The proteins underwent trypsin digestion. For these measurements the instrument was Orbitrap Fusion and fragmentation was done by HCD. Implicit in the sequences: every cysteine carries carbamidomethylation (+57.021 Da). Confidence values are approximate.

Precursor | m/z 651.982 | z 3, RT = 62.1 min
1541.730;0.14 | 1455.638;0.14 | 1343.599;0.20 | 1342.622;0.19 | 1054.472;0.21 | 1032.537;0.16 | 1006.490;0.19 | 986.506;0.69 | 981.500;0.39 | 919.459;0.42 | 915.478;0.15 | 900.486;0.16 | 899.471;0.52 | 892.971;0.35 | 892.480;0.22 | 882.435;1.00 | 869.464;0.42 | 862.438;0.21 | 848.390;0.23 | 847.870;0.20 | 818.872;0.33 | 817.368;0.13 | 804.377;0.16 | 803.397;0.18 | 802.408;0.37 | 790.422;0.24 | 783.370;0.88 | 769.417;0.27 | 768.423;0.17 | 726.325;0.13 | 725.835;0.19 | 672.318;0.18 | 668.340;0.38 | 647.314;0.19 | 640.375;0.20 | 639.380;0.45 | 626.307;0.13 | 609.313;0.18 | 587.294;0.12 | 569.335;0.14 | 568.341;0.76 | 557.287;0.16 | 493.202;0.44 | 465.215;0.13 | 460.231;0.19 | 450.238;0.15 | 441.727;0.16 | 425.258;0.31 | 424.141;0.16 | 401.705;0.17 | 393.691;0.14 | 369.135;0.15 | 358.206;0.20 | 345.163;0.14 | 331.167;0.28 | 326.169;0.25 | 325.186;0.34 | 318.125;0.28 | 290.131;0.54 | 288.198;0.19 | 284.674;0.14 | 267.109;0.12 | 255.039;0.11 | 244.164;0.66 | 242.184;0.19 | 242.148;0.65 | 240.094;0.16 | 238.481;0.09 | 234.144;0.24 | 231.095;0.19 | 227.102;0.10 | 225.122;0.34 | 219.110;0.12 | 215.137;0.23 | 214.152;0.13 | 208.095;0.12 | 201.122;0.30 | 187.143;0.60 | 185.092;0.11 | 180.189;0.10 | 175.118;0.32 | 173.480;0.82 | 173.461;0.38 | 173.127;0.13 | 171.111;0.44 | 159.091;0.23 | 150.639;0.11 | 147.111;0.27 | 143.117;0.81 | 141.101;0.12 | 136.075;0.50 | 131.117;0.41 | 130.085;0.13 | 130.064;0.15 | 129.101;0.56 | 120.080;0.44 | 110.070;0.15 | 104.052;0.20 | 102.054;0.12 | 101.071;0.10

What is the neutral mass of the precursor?
It comes to 1952.924 Da, via (m/z − 1.00728) × 3.

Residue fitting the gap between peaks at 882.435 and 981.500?
The spacing of 99.065 matches valine (V), whose residue mass is 99.068.

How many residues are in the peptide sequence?
It has 16 residues.

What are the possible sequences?
LQQELDDMVVDQDHLR 0.99

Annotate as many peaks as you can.
y7 = 882.44, y6 = 783.37, b2 = 242.15, y8 = 981.50, y5 = 668.34, b2-NH3 = 225.12, y1 = 175.12, y3 = 425.26, y5-NH3^2 = 326.17, y14-NH3^2 = 848.39, b9-H2O = 1054.47, M immonium = 104.05, y11 = 1342.62, y2 = 288.20, y7^2 = 441.73, H immonium = 110.07, a2 = 214.15, E immonium = 102.05, Q immonium = 101.07
Apparently also in the isolation window: VAPEEHPTLLTEAPLNPK, 3+, precursor 652.69. Ions: y1 = 147.11, b2 = 171.11, y2 = 244.16, y3 = 358.21, y5 = 568.34, y6 = 639.38, y7 = 768.42, y8 = 869.46